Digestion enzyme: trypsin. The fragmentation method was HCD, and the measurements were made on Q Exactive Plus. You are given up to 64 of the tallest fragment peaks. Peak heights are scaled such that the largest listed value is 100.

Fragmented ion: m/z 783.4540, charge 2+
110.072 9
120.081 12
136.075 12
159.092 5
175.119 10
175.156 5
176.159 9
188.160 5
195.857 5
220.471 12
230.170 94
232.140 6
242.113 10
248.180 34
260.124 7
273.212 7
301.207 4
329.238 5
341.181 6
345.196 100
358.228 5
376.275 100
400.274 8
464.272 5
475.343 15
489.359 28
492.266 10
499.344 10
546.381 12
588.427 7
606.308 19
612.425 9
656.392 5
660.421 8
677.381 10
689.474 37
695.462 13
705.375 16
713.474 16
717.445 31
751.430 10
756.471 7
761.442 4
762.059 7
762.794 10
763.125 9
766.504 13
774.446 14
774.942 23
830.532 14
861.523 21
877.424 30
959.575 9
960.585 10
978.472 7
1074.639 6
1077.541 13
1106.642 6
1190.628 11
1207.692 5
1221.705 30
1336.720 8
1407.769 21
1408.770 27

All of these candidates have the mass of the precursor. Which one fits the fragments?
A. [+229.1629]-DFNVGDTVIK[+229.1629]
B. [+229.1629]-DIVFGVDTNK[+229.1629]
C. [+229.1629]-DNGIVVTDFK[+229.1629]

[+229.1629]-DFNVGDTVIK[+229.1629], option A. Per candidate, the matched b and y ions number 16 for A, 5 for B and 4 for C.

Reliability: almost certain
Fragment ions:
- imm. F, 120.081
- intact tag, 230.170
- b(1), 345.196
- y(1), 376.275
- a(2), 464.272
- y(2), 489.359
- b(2), 492.266
- y(3), 588.427
- b(3), 606.308
- a(4), 677.381
- y(4), 689.474
- b(4), 705.375
- prec-H2O^2+, 774.446
- prec-NH3^2+, 774.942
- y(6), 861.523
- b(6), 877.424
- y(7), 960.585
- b(7), 978.472
- y(8), 1074.639
- b(8), 1077.541
- b(9), 1190.628
- y(9), 1221.705